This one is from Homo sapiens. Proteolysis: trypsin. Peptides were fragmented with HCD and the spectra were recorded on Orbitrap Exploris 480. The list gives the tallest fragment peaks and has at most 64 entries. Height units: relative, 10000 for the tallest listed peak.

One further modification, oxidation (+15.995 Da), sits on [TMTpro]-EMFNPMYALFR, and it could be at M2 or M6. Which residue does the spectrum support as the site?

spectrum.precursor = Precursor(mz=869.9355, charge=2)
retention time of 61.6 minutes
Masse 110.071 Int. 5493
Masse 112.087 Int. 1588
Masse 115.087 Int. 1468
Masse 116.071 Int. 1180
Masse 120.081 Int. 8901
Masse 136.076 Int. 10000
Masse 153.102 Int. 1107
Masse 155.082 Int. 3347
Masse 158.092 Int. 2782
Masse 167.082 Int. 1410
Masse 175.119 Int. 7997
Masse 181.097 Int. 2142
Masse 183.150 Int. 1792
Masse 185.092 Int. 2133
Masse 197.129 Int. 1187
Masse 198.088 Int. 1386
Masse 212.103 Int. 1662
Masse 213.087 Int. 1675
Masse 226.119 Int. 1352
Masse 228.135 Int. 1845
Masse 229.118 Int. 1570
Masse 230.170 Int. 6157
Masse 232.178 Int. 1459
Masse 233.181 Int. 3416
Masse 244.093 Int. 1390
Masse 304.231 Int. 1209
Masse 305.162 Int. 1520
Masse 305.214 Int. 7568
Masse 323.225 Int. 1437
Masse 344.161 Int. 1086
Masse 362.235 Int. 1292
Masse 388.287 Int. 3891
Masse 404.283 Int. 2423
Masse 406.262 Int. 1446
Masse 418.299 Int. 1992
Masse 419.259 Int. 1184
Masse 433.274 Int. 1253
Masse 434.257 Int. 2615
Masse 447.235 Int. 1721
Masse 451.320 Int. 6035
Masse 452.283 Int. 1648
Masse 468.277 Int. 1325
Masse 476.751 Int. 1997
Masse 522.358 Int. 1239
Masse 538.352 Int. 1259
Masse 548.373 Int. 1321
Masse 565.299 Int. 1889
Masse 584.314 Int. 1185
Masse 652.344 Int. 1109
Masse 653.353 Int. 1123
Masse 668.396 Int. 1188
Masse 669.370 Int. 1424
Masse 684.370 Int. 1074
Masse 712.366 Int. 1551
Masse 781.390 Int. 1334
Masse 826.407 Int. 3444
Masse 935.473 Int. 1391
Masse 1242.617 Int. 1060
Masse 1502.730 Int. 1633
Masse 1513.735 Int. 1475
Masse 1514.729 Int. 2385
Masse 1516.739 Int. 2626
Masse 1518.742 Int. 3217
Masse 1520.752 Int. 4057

Position of the modification: M6. Written out: [TMTpro]-EMFNPM[Oxidation]YALFR. Looking at b2 at 565.299, b3 at 712.366 and b4 at 826.407, the match is with M6, not with M2.

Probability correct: 99%
Assignments: 112.09 = imm. R-NH3; 120.08 = imm. F; 136.08 = imm. Y; 158.09 = y1-NH3; 175.12 = y1; 305.16 = y2-NH3; 305.21 = intact tag; 406.26 = a1; 434.26 = b1; 565.30 = b2; 652.34 = y5-NH3; 669.37 = y5; 684.37 = a3; 712.37 = b3; 826.41 = b4